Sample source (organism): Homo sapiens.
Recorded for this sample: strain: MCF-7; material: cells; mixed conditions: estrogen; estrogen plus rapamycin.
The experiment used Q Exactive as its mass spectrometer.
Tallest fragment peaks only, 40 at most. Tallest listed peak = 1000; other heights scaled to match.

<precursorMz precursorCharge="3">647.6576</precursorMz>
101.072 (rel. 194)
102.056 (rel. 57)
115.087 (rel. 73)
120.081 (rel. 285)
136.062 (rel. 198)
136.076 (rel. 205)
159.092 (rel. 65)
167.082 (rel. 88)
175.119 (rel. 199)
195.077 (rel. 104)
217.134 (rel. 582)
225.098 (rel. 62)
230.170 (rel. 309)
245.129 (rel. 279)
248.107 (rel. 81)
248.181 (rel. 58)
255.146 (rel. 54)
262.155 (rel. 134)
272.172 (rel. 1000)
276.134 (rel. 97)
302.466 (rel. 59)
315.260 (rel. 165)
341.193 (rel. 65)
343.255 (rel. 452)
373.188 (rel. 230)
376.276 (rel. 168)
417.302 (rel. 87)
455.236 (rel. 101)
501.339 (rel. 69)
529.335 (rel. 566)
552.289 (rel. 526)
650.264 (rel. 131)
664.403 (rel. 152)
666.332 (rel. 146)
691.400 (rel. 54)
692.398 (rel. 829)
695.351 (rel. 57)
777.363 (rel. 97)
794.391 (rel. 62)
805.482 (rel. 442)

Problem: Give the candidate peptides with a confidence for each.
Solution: [TMT6plex]-LWYLPFQNPNS[Phospho]PR
Conf.: very high
Other contenders: -

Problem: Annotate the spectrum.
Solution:
101.072  immonium Q
120.081  immonium F
136.076  immonium Y
159.092  immonium W
175.119  y1
217.134  int. PF-CO
230.170  cleaved tag
245.129  int. PF
255.146  y2-NH3
272.172  y2
276.134  int. FQ
315.260  a1
341.193  y3-H3PO4
343.255  b1
373.188  int. PFQ
455.236  y4-H3PO4
501.339  a2
529.335  b2
552.289  y5-H3PO4
650.264  y5
664.403  a3
666.332  y6-H3PO4
692.398  b3
794.391  y7-H3PO4
805.482  b4

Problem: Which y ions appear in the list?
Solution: y1, y2 and y5.

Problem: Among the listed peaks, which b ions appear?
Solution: b1, b2, b3 and b4.

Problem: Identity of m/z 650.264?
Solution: m/z 650.264 is identified as y5, representing the last 5 residues (PNSPR), charge 1+.